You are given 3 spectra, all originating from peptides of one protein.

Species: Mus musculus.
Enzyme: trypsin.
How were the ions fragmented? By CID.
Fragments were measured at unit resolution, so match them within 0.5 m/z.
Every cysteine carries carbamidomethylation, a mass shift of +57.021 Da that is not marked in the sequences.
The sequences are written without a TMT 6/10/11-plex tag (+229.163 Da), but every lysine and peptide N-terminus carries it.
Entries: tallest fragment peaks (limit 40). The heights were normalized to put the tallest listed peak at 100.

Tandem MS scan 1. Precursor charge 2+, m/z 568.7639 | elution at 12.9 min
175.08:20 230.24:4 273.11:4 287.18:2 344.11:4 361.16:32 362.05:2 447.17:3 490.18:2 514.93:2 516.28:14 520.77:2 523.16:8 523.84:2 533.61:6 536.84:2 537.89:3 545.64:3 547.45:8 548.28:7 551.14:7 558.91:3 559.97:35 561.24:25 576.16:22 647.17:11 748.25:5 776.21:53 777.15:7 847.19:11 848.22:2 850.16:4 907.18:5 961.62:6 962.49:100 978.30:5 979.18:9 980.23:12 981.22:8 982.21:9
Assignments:
y1 +R: 175.08
y3 +AD: 361.16
y4 +E: 490.18
y5 +A: 561.24
y7 +CE: 850.16
b1 +G: 287.18
b2 +C: 447.17
b3 +E: 576.16
b4 +A: 647.17
b5 +E: 776.21
b6 +A: 847.19
b7 +D: 962.49
y2-NH3: 273.11
y3-NH3: 344.11
a5: 748.25
precursor-H2O²⁺: 559.97
y3 13C: 362.05
b5 13C: 777.15
b6 13C: 848.22
Peptide: GCEAEADR
Probability: 99%
Other contenders: none in contention

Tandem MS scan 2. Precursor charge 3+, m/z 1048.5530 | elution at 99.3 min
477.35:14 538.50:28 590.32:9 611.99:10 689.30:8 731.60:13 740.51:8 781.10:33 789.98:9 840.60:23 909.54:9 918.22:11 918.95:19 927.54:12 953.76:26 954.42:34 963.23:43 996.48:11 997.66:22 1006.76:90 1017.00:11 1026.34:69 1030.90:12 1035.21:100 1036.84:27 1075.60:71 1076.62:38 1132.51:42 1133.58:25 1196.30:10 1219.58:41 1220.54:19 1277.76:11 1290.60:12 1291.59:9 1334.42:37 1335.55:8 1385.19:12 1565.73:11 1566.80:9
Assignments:
y2 +TK: 477.35
y3 +I: 590.32
y7: 1075.60
y7²⁺: 538.50
y8 +G: 1132.51
y9 +S: 1219.58
y10 +A: 1290.60
y13 +TSS: 1565.73
b4: 689.30
b9²⁺: 611.99
b12²⁺ +IGS: 740.51
b13²⁺ +V: 789.98
b14²⁺ +T: 840.60
b16²⁺ +SS: 927.54
b17²⁺ +A: 963.23
b18²⁺ +S: 1006.76
b19²⁺ +G: 1035.21
b22²⁺ +PPQ: 1196.30
b23²⁺ +Y: 1277.76
b24²⁺ +I: 1334.42
b18-H2O²⁺: 997.66
y7 13C: 1076.62
y8 13C: 1133.58
y9 13C: 1220.54
y10 13C: 1291.59
y13 13C: 1566.80
Peptide: ECVAPHIADIGSVTSSASGPPQYITK
Probability: 99%
Other contenders: none in contention

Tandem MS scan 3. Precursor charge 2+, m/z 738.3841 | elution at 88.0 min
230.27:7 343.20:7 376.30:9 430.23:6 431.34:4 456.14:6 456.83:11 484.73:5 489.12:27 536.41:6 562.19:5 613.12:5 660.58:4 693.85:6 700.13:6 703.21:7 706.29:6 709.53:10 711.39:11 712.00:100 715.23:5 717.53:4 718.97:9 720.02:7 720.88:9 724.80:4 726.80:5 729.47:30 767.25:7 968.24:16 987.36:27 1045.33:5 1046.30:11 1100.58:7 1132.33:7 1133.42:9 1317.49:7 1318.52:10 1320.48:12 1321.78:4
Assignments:
y1 +K: 376.30
y3 +GE: 562.19
y4 +F: 709.53
y6 +FM: 987.36
b3 +GSD: 489.12
b5 +FM: 767.25
b8 +FGE: 1100.58
precursor-H2O²⁺: 729.47
Peptide: GSDFMFGEK
Probability: 98%
Other contenders: none in contention

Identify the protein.
RRP12-like protein (Rrp12, Q6P5B0).

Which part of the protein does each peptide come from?
GSDFMFGEK (266-274), ECVAPHIADIGSVTSSASGPPQYITK (446-471), GCEAEADR (673-680).

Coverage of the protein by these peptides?
43/1295 residues (3%).